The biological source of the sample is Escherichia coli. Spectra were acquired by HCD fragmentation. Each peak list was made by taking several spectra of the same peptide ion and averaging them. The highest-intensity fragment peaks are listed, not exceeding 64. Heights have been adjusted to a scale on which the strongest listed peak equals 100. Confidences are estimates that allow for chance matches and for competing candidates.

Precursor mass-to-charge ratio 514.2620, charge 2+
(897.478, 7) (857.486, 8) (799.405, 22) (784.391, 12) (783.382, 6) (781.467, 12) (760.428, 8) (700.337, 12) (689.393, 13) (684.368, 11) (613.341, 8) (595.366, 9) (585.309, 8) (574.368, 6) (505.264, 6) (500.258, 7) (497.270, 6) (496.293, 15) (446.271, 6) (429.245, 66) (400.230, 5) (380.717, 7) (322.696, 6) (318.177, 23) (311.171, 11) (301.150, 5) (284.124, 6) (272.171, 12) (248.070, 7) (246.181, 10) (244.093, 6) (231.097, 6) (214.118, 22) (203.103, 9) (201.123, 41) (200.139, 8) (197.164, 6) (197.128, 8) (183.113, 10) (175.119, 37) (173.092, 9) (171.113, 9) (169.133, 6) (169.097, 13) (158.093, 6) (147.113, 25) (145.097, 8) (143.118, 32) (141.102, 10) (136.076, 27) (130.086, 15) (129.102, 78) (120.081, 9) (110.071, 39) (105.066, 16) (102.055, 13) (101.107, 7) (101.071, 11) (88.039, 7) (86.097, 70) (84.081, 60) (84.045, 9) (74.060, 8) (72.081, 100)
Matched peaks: y1+ +R (175.119), y3+ +PQ (400.230), y6+ +GGA (585.309), y7+ +N[+0.9840] (700.337), y1-NH3+ (158.093), b3-NH3+ (311.171), precursor-H2O++ (505.264), imm. V (72.081), imm. Q-NH3 (84.045), imm. L/I (86.097), imm. Q (101.071)
Hits:
1. VN[+0.9840]IN[+0.9840]GGAPQR, probability 90%
Modifications: deamidation on N2 and deamidation on N4
From protein: Tol-Pal system protein TolB (tolB, P0A855)
Order not shown by the fragments: V1-I3, G5-A7, P8-Q9